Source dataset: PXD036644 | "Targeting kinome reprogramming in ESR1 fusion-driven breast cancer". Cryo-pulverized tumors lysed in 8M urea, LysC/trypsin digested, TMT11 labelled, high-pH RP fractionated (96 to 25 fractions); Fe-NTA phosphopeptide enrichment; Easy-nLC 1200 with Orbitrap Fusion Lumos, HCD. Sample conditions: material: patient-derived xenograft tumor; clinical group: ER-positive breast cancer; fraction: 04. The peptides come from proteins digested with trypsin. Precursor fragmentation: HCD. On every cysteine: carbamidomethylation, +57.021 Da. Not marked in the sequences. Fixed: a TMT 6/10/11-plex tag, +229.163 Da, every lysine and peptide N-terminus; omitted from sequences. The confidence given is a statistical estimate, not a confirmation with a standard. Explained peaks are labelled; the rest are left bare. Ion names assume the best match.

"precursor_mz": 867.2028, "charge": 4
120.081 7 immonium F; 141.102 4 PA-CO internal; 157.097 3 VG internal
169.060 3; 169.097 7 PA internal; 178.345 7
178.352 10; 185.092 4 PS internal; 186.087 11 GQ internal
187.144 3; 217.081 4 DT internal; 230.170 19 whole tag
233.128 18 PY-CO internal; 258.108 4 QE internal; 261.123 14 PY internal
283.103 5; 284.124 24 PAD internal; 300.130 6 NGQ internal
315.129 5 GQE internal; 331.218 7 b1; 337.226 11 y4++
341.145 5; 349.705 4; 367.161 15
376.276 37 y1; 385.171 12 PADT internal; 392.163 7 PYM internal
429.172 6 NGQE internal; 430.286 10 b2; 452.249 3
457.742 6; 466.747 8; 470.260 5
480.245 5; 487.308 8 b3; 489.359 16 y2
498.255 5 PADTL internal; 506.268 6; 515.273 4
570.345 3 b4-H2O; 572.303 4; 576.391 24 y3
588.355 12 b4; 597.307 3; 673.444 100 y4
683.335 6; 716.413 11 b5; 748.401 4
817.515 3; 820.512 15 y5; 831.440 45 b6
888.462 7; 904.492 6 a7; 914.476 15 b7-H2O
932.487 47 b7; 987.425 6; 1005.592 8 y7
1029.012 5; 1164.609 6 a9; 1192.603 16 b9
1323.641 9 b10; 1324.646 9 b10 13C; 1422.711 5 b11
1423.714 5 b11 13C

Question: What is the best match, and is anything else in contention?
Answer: TVGTQDTPYMVNGQEIPADTLGQFPSIK
Posterior probability: 0.99

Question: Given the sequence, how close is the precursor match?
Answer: Referenced to the computed m/z of 867.2049, the error is -2.4 ppm.

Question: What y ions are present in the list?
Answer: y1, y2, y3, y4, y5 and y7.